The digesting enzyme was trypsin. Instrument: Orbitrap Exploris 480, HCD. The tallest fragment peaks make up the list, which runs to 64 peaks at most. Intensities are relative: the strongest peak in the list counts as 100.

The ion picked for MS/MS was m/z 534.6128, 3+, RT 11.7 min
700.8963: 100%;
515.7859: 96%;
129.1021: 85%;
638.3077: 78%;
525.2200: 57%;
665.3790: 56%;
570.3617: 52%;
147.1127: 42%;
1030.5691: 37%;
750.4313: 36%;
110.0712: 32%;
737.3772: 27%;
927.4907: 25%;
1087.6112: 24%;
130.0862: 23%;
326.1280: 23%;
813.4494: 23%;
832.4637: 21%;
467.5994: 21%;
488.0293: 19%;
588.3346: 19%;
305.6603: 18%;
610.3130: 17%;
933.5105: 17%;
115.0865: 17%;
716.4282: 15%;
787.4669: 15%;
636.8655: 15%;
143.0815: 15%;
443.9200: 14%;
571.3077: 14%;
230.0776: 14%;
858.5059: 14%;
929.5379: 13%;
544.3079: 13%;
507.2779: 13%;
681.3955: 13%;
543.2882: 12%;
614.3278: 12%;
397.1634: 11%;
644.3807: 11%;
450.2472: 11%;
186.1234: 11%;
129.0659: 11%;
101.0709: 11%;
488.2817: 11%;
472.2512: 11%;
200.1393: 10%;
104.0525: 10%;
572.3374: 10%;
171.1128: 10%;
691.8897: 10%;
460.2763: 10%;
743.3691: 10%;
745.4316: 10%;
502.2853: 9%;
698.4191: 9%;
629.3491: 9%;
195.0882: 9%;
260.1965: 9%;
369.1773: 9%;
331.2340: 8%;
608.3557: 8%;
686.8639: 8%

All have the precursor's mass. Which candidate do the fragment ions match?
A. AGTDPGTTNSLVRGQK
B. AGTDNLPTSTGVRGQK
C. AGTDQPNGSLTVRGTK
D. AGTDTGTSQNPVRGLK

B, AGTDNLPTSTGVRGQK. Looking at matched b and y ions, we get 6 for A, 10 for B, 5 for C and 6 for D.

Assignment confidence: 99%
Peaks accounted for:
515.7859: y10^2
129.1021: y1-H2O
147.1127: y1
1030.5691: y10
130.0862: y1-NH3
832.4637: y8
933.5105: y9
507.2779: y10-NH3^2
644.3807: y6
129.0659: b2
101.0709: a2
745.4316: y7
629.3491: y12^2
686.8639: y13^2
Likely also present: MGHAGAIVAGGKGTAAAKQEALK (4+), giving y2 260.1965, b3 326.1280, y3 331.2340, b4 397.1634, y4 460.2763, b6 525.2200, y5 588.3346, b7 638.3077, y6 716.4282, b8 737.3772, y7 787.4669, y8 858.5059, y9 929.5379, y11 1087.6112